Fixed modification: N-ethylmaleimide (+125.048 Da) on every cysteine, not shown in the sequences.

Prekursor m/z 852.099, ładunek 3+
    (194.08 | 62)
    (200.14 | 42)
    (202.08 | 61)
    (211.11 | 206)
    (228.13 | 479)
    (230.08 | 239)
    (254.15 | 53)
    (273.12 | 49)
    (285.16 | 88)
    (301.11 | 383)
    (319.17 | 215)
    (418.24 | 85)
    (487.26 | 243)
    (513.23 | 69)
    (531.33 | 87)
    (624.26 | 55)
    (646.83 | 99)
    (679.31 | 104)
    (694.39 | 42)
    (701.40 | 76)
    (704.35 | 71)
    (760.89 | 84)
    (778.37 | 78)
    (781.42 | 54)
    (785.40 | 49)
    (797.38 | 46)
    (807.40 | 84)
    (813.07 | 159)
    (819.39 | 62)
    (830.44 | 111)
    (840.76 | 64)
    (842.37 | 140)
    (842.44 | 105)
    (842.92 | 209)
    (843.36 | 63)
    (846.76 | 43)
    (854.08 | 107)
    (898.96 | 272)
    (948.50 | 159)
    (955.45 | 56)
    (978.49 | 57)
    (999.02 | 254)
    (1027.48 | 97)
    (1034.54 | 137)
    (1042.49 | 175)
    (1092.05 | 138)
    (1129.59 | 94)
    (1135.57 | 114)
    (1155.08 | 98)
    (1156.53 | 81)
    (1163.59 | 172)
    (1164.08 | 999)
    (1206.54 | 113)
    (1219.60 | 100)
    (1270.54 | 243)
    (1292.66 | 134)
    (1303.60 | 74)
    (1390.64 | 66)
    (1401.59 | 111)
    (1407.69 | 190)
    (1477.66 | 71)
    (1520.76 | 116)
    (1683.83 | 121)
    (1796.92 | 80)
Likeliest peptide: VQGSN(deam)ATVLYIDYGNKETLPTNR - secure, 98%
Mods: deamidation on N5
Elemental formula: C111H176N30O39
Theoretical neutral mass: 2553.2711 Da
Intensity explained: 53%
Taxon: Drosophila melanogaster
Residues whose order the peaks leave open: V1-Q2, G14-K16, T18-L19, P20-R23
Annotated peaks:
mz,ion
487.26,y(4)
701.40,y(6)
830.44,y(7)
1129.59,y(10)
1292.66,y(11)
646.83,y(11)²⁺
1407.69,y(12)
704.35,y(12)²⁺
1520.76,y(13)
760.89,y(13)²⁺
1683.83,y(14)
1796.92,y(15)
898.96,y(15)²⁺
948.50,y(16)²⁺
999.02,y(17)²⁺
1034.54,y(18)²⁺
1092.05,y(19)²⁺
1135.57,y(20)²⁺
1164.08,y(21)²⁺
228.13,b(2)
285.16,b(3)
1155.08,y(21)-H2O²⁺
1219.60,y(22)-NH3²⁺
211.11,b(2)-NH3
200.14,a(2)
273.12,internal QGS

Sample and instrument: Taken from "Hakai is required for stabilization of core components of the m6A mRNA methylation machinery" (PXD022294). Species sampled: Drosophila melanogaster. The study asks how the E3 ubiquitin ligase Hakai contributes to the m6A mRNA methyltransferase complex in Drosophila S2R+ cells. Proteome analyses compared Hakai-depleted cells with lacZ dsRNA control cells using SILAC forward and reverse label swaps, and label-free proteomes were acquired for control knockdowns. Sample conditions: strain: S2R+; material: cells; genotype: control knockdown (lacZ dsRNA). Digestion enzyme: trypsin. These are HCD spectra acquired on Q Exactive Plus.